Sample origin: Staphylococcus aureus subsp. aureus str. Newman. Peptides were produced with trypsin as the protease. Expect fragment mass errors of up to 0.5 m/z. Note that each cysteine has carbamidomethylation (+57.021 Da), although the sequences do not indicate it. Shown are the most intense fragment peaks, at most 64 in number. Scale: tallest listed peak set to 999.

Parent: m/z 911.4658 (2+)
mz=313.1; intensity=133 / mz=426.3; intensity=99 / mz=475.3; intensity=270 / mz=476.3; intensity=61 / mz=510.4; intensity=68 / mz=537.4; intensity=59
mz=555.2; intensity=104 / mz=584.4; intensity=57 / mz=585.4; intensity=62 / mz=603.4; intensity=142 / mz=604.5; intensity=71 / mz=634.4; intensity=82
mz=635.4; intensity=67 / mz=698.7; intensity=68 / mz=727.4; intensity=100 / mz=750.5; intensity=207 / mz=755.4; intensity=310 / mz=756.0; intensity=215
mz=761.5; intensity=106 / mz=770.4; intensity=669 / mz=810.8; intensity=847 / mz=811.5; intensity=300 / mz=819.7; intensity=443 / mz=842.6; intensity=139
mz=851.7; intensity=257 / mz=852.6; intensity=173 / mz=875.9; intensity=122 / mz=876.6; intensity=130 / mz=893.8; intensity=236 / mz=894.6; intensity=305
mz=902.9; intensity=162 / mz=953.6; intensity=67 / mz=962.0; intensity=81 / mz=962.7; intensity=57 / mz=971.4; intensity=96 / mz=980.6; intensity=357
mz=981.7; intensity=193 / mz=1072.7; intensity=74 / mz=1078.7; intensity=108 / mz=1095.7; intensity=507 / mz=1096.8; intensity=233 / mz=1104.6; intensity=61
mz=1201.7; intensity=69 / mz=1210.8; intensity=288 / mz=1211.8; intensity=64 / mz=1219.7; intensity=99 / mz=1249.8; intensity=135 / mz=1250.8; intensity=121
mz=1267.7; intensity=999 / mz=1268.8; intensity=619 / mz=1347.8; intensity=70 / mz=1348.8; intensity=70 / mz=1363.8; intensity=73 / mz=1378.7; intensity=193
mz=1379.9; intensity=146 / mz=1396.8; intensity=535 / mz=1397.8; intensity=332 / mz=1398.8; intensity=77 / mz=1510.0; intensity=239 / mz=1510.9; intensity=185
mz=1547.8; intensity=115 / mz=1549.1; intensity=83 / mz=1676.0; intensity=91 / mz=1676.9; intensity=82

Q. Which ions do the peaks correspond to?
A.
- 475.3: y4
- 603.4: y5 +K
- 750.5: y6 +F
- 851.7: y7 +T
- 980.6: y8 +E
- 1095.7: y9 +D
- 1210.8: y10 +D
- 1267.7: y11 +G
- 634.4: y11++
- 1396.8: y12 +E
- 1510.0: y13 +I
- 755.4: y13++
- 819.7: y14++ +Q
- 313.1: b3 +ALQ
- 426.3: b4 +I
- 727.4: b7 +EGD
- 842.6: b8 +D
- 971.4: b9 +E
- 1072.7: b10 +T
- 1219.7: b11 +F
- 1347.8: b12 +K
- 1547.8: b14 +SL
- 1676.0: b15 +Q
- 585.4: y5-H2O
- 1078.7: y9-NH3
- 1378.7: y12-H2O
- 537.4: b5-H2O
- 953.6: b9-H2O
- 1201.7: b11-H2O
- 584.4: a6
- 902.9: prec-H2O++
- 476.3: y4 isotope
- 604.5: y5 isotope
- 852.6: y7 isotope
- 981.7: y8 isotope
- 1096.8: y9 isotope
- 1211.8: y10 isotope
- 1268.8: y11 isotope
- 1348.8: b12 isotope
- 1379.9: y12-H2O isotope
- 1397.8: y12 isotope
- 1510.9: y13 isotope
- 1676.9: b15 isotope

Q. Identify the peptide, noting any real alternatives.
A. ALQIEGDDETFKSLQK (confidence 99%)